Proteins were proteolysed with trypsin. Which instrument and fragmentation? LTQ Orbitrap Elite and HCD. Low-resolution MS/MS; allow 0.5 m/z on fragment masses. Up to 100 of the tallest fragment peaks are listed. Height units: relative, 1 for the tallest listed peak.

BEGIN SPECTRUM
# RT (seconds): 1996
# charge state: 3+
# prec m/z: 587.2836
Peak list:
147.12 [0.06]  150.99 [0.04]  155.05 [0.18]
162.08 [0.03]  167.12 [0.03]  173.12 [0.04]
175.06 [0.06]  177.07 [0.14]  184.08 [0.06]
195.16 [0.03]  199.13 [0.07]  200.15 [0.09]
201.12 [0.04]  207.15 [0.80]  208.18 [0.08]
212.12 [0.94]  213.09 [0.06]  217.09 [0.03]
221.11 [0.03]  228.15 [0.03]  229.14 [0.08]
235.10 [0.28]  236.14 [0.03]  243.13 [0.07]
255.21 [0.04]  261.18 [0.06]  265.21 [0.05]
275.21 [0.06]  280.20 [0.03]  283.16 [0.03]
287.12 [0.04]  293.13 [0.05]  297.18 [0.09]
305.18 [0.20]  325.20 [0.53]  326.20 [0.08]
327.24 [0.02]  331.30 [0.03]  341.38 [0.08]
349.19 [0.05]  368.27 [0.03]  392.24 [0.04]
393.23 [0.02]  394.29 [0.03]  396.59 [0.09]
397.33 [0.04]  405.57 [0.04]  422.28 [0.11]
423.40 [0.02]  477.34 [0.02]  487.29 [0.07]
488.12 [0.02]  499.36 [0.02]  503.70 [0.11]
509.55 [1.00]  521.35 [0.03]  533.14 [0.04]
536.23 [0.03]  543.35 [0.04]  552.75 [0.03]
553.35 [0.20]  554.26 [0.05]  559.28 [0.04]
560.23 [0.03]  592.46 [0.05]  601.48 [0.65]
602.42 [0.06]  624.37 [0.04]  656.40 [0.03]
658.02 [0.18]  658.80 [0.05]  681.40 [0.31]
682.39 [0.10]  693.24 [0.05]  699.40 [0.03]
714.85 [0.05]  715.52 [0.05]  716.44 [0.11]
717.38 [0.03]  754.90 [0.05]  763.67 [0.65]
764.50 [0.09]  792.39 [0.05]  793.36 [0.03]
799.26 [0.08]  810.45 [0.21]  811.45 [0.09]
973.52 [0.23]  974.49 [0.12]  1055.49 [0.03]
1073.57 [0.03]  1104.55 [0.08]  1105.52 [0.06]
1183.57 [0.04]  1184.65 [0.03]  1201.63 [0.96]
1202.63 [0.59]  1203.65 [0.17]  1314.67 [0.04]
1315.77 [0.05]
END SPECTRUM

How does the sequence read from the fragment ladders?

The neutral mass is 1758.829 Da for the 3+ precursor at m/z 587.2836.

y series, read from the C-terminus, starting from water plus a proton (19.018):
y1 147.12: +128.10 = K/Q
y2 275.21: +128.09 = K/Q
y3 422.28: +147.07 = F
y5 624.37: +202.09 = tentatively A + M, or C + V, or D + S, or T + T, order unknown
y6 681.40: +57.03 = G
y7 810.45: +129.05 = E
y8 973.52: +163.07 = Y
y9 1104.55: +131.03 = M
y10 1201.63: +97.08 = P
y11 1314.67: +113.04 = L/I
Delta mass, final y ion to intact peptide (MH+): 445.17 = a stretch of undetermined residues

b series, read from the N-terminus, beginning at a proton (1.007):
b? 235.10: +234.09 = a stretch of undetermined residues
b? 559.28: +324.18 = a stretch of undetermined residues
b? 656.40: +97.12 = P

From b 235.10, y 1314.67 and the neutral mass: 211.07 = tentatively N + P, order unknown

Sequence with mass gaps: [234.09][211.07]LPMYEG[202.09]F(K/Q)(K/Q). I and L are not distinguished.

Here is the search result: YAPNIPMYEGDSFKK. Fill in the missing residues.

- YA: calculated 234.100, observed 234.09
- PN: calculated 211.096, observed 211.07
- DS: calculated 202.059, observed 202.09
Total: 1758.829 Da calculated, 1758.829 Da from the precursor.

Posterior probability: 99%
Fragment matches:
- 147.12: y1
- 275.21: y2
- 422.28: y3
- 212.12: y3 2+
- 624.37: y5
- 681.40: y6
- 810.45: y7
- 973.52: y8
- 487.29: y8 2+
- 325.20: y8 3+
- 1104.55: y9
- 1201.63: y10
- 601.48: y10 2+
- 1314.67: y11
- 658.02: y11 2+
- 714.85: y12 2+
- 763.67: y13 2+
- 235.10: b2
- 559.28: b5
- 656.40: b6
- 394.29: b7 2+
- 207.15: a2
- 509.55: y13 3+ or y4
- 423.40: y3 isotope
- 682.39: y6 isotope
- 811.45: y7 isotope
- 974.49: y8 isotope
- 1105.52: y9 isotope
- 1202.63: y10 isotope